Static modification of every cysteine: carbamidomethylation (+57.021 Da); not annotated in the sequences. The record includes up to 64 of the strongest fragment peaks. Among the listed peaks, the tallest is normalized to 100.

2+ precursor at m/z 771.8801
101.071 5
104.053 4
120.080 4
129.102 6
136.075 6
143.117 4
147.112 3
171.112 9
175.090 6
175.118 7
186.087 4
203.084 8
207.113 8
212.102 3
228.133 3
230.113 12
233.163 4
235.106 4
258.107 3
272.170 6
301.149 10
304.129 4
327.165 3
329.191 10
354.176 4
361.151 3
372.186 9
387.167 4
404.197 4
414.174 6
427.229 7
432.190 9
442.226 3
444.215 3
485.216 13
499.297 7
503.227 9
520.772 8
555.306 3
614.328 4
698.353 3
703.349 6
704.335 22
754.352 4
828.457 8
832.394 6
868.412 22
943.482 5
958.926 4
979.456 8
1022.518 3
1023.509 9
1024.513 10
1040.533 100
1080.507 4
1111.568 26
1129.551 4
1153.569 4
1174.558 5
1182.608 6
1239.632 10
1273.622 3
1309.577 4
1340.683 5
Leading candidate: MATGAAPDTLDVQPR
Match confidence: firm, 99%
Next best: -
Modified residues: none | Theoretical neutral mass: 1541.7508 Da | Mass error: -3.3 ppm | Explained intensity: 61% | Bonds covered: 11 of 14 | Observed mass: 1541.746 Da
Assigned peaks:
101.071  imm Q
104.053  imm M
175.090  a2
175.118  y1
203.084  b2
212.102  int(ATG-H2O)
228.133  int(VQ)
230.113  int(ATG)
272.170  y2
301.149  int(ATGA)
304.129  b3
361.151  b4
404.197  a5
414.174  b5-H2O
432.190  b5
485.216  b6-H2O
499.297  y4
503.227  b6
520.772  y9^2
614.328  y5
828.457  y7
943.482  y8
1022.518  y9-H2O
1023.509  y9-NH3
1024.513  y9-NH3+i
1040.533  y9
1111.568  y10
1182.608  y11
1239.632  y12
1340.683  y13

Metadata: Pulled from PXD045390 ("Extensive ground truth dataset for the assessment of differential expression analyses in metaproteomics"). The protease used was trypsin. Spectra were recorded on Orbitrap Exploris 480 using HCD fragmentation.